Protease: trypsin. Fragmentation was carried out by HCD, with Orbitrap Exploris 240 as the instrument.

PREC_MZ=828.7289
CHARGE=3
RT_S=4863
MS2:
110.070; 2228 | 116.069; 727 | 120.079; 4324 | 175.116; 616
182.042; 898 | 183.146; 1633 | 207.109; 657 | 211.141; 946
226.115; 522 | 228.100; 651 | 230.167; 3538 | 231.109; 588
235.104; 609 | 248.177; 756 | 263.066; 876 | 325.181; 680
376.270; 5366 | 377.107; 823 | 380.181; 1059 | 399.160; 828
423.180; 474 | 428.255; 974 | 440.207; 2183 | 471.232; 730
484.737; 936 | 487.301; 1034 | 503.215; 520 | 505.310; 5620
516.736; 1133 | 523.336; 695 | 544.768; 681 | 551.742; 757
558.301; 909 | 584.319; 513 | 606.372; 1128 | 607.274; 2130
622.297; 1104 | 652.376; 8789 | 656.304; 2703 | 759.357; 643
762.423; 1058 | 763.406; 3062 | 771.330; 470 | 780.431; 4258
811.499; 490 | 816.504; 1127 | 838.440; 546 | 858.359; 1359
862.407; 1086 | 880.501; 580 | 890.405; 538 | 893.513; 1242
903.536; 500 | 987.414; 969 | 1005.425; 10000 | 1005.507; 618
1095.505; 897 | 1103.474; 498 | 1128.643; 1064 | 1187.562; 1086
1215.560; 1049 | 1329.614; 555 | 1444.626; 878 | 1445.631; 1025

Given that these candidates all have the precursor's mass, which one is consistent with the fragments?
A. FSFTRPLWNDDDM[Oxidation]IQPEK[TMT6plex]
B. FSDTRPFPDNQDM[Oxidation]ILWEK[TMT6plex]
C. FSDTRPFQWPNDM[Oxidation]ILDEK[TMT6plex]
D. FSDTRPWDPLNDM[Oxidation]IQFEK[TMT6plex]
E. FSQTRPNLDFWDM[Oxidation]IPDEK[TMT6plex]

Pick D, FSDTRPWDPLNDM[Oxidation]IQFEK[TMT6plex]. Ion matches (b and y): 3 for A, 4 for B, 4 for C, 12 for D and 3 for E.

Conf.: very high
Fragment matches: 120.079 -> imm. F, 183.146 -> internal-PL-CO, 207.109 -> a2, 211.141 -> internal-PL, 230.167 -> tag ion, 235.104 -> b2, 263.066 -> internal-DM[Oxidation], 325.181 -> internal-PLN, 376.270 -> y1, 377.107 -> internal-NDM[Oxidation], 399.160 -> internal-PWD, 440.207 -> internal-DPLN, 487.301 -> y2-H2O, 503.215 -> b8 2+, 505.310 -> y2, 551.742 -> b9 2+, 607.274 -> b5, 652.376 -> y3, 656.304 -> b11-H2O 2+, 762.423 -> y4-H2O, 763.406 -> y4-NH3, 780.431 -> y4, 862.407 -> a7, 890.405 -> b7, 893.513 -> y5, 987.414 -> b8-H2O, 1005.425 -> b8, 1187.562 -> a10, 1215.560 -> b10, 1444.626 -> b12, 1445.631 -> b12 13C